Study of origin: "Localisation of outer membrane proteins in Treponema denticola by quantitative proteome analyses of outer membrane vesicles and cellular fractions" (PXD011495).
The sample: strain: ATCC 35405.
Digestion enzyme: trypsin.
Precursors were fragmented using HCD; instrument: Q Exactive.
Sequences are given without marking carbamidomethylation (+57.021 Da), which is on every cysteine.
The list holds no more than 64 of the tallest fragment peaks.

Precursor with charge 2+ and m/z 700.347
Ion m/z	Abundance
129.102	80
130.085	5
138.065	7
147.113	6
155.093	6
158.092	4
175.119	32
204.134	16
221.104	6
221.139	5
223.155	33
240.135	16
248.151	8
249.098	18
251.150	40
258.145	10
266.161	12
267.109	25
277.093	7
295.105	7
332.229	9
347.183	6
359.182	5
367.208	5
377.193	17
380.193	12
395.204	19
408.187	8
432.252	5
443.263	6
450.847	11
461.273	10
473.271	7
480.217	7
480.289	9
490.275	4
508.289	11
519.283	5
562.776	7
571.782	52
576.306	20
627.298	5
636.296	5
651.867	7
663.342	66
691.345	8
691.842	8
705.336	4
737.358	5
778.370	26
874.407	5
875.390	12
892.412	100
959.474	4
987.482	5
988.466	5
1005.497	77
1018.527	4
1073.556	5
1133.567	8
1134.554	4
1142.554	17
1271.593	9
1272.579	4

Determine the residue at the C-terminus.
Arginine, symbol R.

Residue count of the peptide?
The peptide has 13 residues.

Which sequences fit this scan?
1. KEHLNDSGSGSLR (confidence 0.90)

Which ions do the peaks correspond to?
  158.092 y1-NH3
  175.119 y1
  223.155 internal HL-CO
  240.135 b2-H2O
  249.098 internal EH-H2O
  251.150 internal HL
  258.145 b2
  267.109 internal EH
  367.208 a3
  377.193 b3-H2O
  380.193 internal EHL
  395.204 b3
  432.252 y4
  480.217 internal HLND
  480.289 a4
  490.275 b4-H2O
  508.289 b4
  562.776 y11-H2O^2
  571.782 y11^2
  576.306 y6
  627.298 y12-H2O^2
  636.296 y12^2
  663.342 y7
  691.345 prec-H2O^2
  691.842 prec-NH3^2
  737.358 b6
  778.370 y8
  874.407 y9-H2O
  875.390 y9-NH3
  892.412 y9
  987.482 y10-H2O
  988.466 y10-NH3
  1005.497 y10
  1142.554 y11
  1271.593 y12

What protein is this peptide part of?
Conserved domain protein (TDE_2737, Q73J39), residues 83 to 95.

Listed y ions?
y1, y4, y6, y7, y8, y9, y10, y11 and y12.